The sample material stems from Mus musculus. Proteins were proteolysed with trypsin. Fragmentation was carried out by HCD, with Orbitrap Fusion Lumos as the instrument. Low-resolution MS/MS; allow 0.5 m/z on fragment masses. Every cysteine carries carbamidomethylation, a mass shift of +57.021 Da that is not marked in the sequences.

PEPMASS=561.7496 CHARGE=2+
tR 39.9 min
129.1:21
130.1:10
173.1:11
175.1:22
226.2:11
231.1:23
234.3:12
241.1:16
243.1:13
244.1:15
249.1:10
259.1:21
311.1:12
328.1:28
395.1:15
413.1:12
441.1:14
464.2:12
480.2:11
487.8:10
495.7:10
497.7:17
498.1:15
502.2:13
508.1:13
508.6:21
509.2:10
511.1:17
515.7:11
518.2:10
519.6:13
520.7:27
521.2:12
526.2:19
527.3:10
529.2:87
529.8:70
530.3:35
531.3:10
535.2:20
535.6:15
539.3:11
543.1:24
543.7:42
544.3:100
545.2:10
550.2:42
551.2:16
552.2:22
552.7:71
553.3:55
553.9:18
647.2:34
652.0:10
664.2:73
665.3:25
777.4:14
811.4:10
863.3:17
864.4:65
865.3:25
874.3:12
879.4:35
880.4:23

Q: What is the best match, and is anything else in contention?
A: EESLNSNDSK
Est. probability: 0.99

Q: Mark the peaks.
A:
234.3 y2
550.2 y5
664.2 y6
777.4 y7
864.4 y8
259.1 b2
129.1 y1-H2O
241.1 b2-H2O
328.1 b3-H2O
441.1 b4-H2O
231.1 a2
552.7 precursor-H2O++
551.2 y5 M+1
665.3 y6 M+1
865.3 y8 M+1

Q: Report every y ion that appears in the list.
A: y2, y5, y6, y7 and y8.

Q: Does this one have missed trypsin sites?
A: No.